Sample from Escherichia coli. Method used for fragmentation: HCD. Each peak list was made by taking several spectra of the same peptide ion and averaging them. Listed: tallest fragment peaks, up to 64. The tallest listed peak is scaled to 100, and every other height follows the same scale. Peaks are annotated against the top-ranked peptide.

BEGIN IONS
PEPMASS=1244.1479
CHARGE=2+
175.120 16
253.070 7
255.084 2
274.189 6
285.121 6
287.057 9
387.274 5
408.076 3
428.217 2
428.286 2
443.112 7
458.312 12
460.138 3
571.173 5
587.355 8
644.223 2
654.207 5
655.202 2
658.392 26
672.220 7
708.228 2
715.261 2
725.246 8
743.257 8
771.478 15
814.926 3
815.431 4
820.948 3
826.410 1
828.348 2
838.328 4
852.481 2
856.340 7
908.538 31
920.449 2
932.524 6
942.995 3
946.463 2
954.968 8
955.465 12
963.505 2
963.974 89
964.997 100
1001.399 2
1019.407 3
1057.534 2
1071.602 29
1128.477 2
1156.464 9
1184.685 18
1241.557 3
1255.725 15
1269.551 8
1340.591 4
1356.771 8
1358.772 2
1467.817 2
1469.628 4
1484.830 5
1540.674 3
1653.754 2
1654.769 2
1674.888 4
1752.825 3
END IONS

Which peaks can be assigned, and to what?
175.120 -> y1; 274.189 -> y2; 387.274 -> y3; 458.312 -> y4; 587.355 -> y5; 658.392 -> y6; 771.478 -> y7; 908.538 -> y8; 1071.602 -> y9; 1184.685 -> y10; 1255.725 -> y11; 1356.771 -> y12; 1484.830 -> y13; 1467.817 -> y13-NH3

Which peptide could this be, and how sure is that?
{"ADSVARRSC[Carbamidomethyl]QTALYHIAEALVR": "99%"}

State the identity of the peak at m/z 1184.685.
m/z 1184.685 is identified as y10, representing the last 10 residues (LYHIAEALVR), charge 1+.

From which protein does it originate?
Isoleucine--tRNA ligase (ileS, P00956), residues 740 to 761.

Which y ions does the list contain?
y1, y2, y3, y4, y5, y6, y7, y8, y9, y10, y11, y12 and y13.